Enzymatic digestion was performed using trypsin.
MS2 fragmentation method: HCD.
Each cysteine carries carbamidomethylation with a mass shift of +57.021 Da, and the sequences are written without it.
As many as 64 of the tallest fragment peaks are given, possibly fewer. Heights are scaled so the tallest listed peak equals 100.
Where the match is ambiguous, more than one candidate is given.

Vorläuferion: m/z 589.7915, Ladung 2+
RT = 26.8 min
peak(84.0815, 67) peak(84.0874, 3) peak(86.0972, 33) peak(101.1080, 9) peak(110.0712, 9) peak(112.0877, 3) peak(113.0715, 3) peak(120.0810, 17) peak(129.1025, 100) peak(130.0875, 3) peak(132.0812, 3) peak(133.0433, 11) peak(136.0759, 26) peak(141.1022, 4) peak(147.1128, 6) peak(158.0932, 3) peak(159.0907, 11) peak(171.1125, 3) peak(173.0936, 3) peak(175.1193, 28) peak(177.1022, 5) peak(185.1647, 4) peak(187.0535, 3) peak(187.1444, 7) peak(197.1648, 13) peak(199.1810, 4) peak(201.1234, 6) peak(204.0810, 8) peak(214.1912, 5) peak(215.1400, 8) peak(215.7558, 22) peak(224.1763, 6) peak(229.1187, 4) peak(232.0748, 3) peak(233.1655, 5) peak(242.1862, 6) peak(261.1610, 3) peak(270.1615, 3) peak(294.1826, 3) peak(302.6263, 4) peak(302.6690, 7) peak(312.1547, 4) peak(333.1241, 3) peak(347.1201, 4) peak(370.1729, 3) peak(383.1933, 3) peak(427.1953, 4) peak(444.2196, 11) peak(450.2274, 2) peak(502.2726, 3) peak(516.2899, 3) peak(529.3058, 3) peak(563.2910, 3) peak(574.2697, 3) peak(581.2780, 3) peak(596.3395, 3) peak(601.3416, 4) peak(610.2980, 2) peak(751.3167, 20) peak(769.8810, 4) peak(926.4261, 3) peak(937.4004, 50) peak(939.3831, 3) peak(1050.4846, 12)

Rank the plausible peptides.
* KIWCFGPDR [high, 99%]

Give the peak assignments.
84.08: imm(K-17) | 86.10: imm(L/I) | 101.11: a1 | 112.09: imm(R-17) | 120.08: imm(F) | 133.04: imm(C(cam)) | 158.09: y1-17 | 159.09: imm(W) | 175.12: y1 | 214.19: a2 | 224.18: b2-18 | 242.19: b2 | 370.17: y3-17 | 427.20: y4-17 | 444.22: y4 | 581.28: p-17^2 | 751.32: y6 | 937.40: y7 | 1050.48: y8

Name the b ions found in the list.
b2.